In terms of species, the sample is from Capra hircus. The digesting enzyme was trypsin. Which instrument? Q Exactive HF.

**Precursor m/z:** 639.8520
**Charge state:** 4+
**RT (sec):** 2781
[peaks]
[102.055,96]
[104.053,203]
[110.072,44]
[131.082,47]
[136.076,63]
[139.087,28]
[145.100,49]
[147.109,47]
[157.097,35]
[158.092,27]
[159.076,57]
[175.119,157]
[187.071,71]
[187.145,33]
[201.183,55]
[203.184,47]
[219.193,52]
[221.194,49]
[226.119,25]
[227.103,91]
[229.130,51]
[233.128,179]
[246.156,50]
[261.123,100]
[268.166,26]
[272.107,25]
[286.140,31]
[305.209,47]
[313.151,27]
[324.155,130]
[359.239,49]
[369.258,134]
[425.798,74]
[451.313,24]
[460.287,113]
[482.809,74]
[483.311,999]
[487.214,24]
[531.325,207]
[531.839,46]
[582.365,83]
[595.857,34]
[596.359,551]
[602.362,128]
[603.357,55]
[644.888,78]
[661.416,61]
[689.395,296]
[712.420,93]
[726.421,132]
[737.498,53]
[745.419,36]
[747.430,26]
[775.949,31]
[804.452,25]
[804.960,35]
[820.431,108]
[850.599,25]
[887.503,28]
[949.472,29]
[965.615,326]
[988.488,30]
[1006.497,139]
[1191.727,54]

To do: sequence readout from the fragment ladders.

The precursor sits at m/z 639.8520 with charge 4+, so the neutral mass is 2555.379 Da.

y series from the C-terminal end, starting value H2O + H+ (19.018):
y1 175.119: +156.101 = R
y2 246.156: +71.037 = A
y3 359.239: +113.083 = L/I
y4 460.287: +101.048 = T
y5 531.325: +71.038 = A
y6 602.362: +71.037 = A
y7 689.395: +87.033 = S
y8 820.431: +131.036 = M
y9 949.472: +129.041 = E
y10 1006.497: +57.025 = G
From the last y ion to the intact peptide (MH+): 1549.89 = a gap (residues unknown)

Reading the b ions from the N-terminus, with a proton (1.007) as the start:
b2 850.599: +849.592 = a gap that may be K(+304.21) + L/I, after taking off the terminal +304.21 (this step gives no order)
b3 965.615: +115.016 = D
b5 1191.727: +226.112 = a gap that may be E + P (this step gives no order)

The complement of y 1006.497 lies 359.17 from b 1191.727: a gap (residues unknown)

Result: [gap 849.592]D[gap 226.112][gap 359.17]GEMSAATLAR, incomplete where a mass is shown. L = Leu or Ile.

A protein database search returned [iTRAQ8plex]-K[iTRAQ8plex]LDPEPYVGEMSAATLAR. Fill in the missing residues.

[iTRAQ8plex]-K[iTRAQ8plex]L weighs 849.590, for the gap of 849.592.
PE weighs 226.095, for the gap of 226.112.
PYV weighs 359.185, for the gap of 359.17.
The whole peptide comes to 2555.388 Da, against 2555.379 measured.

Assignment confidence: 99%
What each peak is: y1 (175.119); y2 (246.156); y3 (359.239); y4 (460.287); y5 (531.325); y6 (602.362); y7 (689.395); y8 (820.431); y9 (949.472); y10 (1006.497); b1++ (369.258); b2 (850.599); b2++ (425.798); b3 (965.615); b3++ (483.311); b4++ (531.839); b5 (1191.727); b5++ (596.359); b6++ (644.888); b7++ (726.421); b8++ (775.949); b9++ (804.452); y1-NH3 (158.092); y2-NH3 (229.130); y10-H2O (988.488); int. SA-CO (131.082); int. VG (157.097); int. SA (159.076); int. GE (187.071); int. PE (227.103); int. PY-CO (233.128); int. PY (261.123); int. VGE (286.140); int. PEP (324.155); int. PEPY (487.214); immonium E (102.055); immonium M (104.053); immonium Y (136.076); b9++ isotope (804.960)